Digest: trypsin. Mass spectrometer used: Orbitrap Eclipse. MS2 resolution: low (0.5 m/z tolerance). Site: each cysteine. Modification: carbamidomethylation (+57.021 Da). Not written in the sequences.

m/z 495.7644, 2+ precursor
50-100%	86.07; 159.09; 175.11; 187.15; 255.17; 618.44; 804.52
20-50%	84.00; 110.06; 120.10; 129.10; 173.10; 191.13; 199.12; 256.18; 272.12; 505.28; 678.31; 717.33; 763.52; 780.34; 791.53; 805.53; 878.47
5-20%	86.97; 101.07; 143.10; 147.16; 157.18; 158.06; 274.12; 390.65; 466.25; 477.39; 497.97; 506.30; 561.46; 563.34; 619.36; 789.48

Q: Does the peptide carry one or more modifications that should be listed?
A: No modification to report.

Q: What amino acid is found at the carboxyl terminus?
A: Arginine [R].

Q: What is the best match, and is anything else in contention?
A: SVSVLSEGGR - near certain, 99%

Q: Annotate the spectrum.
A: immonium L/I = 86.07; y1-H2O+ = 157.18; a2+ = 159.09; y1+ = 175.11; b2+ = 187.15; y3-NH3+ = 272.12; b3+ = 274.12; y5+ = 505.28; y5+ M+1 = 506.30; y6+ = 618.44; y6+ M+1 = 619.36; y7+ = 717.33; y8+ = 804.52; y8+ M+1 = 805.53

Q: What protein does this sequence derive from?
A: Uncharacterized protein (TGME49_229620, S8F6E9), residues 966 to 975.